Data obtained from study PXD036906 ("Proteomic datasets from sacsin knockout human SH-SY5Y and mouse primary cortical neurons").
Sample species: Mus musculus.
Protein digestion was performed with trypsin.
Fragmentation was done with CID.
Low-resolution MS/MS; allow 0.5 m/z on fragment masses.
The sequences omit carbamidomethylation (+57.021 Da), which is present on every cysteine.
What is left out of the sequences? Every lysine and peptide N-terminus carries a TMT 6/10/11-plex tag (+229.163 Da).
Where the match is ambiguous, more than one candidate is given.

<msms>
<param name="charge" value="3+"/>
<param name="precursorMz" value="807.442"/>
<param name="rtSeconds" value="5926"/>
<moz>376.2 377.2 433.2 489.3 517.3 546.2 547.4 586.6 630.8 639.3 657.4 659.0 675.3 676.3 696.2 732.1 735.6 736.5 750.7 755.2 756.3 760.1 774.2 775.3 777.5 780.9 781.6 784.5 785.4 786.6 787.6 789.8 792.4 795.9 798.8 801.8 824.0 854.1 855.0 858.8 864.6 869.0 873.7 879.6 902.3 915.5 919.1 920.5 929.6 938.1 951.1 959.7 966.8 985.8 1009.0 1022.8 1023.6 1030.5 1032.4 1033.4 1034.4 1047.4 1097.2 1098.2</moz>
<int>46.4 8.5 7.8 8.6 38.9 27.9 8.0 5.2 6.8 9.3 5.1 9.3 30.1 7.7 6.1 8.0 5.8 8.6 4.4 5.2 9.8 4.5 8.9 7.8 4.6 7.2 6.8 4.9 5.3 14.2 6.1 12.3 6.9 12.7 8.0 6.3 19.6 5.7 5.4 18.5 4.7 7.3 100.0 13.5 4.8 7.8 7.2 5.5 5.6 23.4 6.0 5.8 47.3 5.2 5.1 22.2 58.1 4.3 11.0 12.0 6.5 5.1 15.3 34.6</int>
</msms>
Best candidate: DTSCLLQTELQQVEGLK
Probability correct: 0.99
Modifications: only the fixed ones
Molecular formula: C98[13C]8H180N24[15N]2O35S
Matched intensity: 44%
Bond coverage: 8 of 16
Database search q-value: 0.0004
Protein match: RUN and FYVE domain-containing protein 1 (Rufy1, Q8BIJ7)
Protein's organism: Mus musculus
Neutral mass: 2419.304 Da
Residues whose order the peaks leave open: D1-Q7, T8-E9
Marked peaks: y1 (376.2); y1 M+1 (377.2); y2 (489.3); y3 (546.2); y3 M+1 (547.4); b9++ (639.3); y4-H2O (657.4); y4 (675.3); y4 M+1 (676.3); b12++ (824.0); b13++ (873.7); b14++ (938.1); b15++ (966.8); b16++ (1022.8); y7 (1030.5); b7 (1047.4)